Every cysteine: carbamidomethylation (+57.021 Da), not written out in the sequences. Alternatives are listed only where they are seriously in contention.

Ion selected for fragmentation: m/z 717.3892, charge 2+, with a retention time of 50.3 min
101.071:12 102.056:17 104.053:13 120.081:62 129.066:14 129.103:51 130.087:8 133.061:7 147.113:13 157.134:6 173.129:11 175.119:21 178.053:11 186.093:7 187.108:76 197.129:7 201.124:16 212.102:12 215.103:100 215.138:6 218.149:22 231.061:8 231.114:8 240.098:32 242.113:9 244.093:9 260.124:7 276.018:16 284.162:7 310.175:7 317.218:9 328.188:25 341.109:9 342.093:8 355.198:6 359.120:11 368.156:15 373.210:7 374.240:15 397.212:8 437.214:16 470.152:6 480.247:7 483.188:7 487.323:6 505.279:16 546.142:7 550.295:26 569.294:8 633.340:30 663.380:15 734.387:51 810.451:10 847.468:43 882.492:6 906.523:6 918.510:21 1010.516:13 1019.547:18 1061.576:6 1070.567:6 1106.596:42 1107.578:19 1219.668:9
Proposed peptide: DVLSTAITGAMGVAK (confidence 0.99)
PTMs: none
Molecular formula: C61H108N16O21S
Mass error: +3.0 ppm
Matched intensity: 60%
Bonds covered: 12 of 14
Organism: Bos taurus
Fragment matches: {"101.071": "int. GA-CO", "104.053": "M immonium", "129.066": "int. GA", "129.103": "y_1-H2O", "130.087": "y_1-NH3", "147.113": "y_1", "187.108": "a_2", "197.129": "int. IT-H2O", "201.124": "y_2-NH3", "215.103": "b_2", "215.138": "int. IT", "218.149": "y_2", "242.113": "int. STA-H2O", "260.124": "int. STA", "310.175": "b_3-H2O", "317.218": "y_3", "328.188": "b_3", "373.210": "int. LSTA", "374.240": "y_4", "397.212": "b_4-H2O", "505.279": "y_5", "569.294": "b_6-H2O", "633.340": "y_7", "734.387": "y_8", "847.468": "y_9", "918.510": "y_10", "1019.547": "y_11", "1106.596": "y_12", "1219.668": "y_13"}

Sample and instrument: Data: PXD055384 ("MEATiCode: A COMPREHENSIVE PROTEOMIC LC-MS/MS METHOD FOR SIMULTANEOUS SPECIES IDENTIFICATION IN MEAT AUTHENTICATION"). Experimental condition: extract: ammonium bicarbonate protein extract, tryptic digest. The digest was prepared with trypsin. Spectra from Q Exactive, fragmentation method HCD.